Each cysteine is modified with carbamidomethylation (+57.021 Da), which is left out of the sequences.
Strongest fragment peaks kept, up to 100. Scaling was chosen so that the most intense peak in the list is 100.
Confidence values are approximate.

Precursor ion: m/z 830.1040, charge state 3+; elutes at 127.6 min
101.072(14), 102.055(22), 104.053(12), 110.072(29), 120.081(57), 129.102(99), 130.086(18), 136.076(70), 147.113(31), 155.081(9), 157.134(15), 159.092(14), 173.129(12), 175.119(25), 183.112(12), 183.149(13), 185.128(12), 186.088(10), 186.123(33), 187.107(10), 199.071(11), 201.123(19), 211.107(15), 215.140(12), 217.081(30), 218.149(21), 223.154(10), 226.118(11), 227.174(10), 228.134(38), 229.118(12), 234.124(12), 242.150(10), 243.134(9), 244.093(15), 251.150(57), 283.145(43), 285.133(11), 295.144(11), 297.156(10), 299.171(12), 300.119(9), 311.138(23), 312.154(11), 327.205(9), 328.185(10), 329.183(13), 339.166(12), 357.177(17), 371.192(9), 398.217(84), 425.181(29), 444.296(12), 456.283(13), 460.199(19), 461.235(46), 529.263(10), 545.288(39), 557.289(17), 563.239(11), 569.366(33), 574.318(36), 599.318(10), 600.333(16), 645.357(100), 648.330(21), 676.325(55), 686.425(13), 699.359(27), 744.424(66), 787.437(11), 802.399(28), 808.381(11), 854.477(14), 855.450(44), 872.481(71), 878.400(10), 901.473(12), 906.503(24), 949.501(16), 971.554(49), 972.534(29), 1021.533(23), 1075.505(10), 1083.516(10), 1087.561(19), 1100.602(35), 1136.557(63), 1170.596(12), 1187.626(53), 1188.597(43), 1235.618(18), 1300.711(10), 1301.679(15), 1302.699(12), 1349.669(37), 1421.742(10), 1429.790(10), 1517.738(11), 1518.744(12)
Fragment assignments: 147.113 is y1 +K; 218.149 is y2 +A; 461.235 is y4 +NE; 574.318 is y5 +L; 645.357 is y6 +A; 744.424 is y7 +V; 872.481 is y8 +Q; 971.554 is y9 +V; 1100.602 is y10 +E; 1187.626 is y11 +S; 1300.711 is y12 +L; 456.283 is b4; 569.366 is b5 +I; 787.437 is b7 +SM; 901.473 is b8 +N; 972.534 is b9 +A; 1188.597 is b11 +SE; 1301.679 is b12 +L; 1517.738 is b14 +SE; 129.102 is y1-H2O; 130.086 is y1-NH3; 201.123 is y2-NH3; 329.183 is y3-H2O; 557.289 is y5-NH3; 854.477 is y8-H2O; 855.450 is y8-NH3; 1170.596 is b11-H2O; 299.171 is int QVA; 327.205 is int VQV; 328.185 is int DVI; 339.166 is int EVQ-H2O; 357.177 is int EVQ; 101.072 is immonium Q; 102.055 is immonium E; 104.053 is immonium M; 1518.744 is b14 iso1
Peptide matches: {"LKDVISMNASELSEVQVALNEAK": "99%"}
Modified residues: none; Formula: C106H182N28O38S; Calculated monoisotopic mass: 2487.2891 Da; Error: +0.4 ppm; Cleavages seen: 16 of 22; Protein: Transport and Golgi organization protein 1 homolog (Mia3, Q8BI84)

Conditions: The sample originates from Mus musculus. Recorded for this sample: genotype: wild type; material: spleen; extract: integral membrane fraction (carbonate-extracted); time: adult. Proteins were subjected to digestion with trypsin.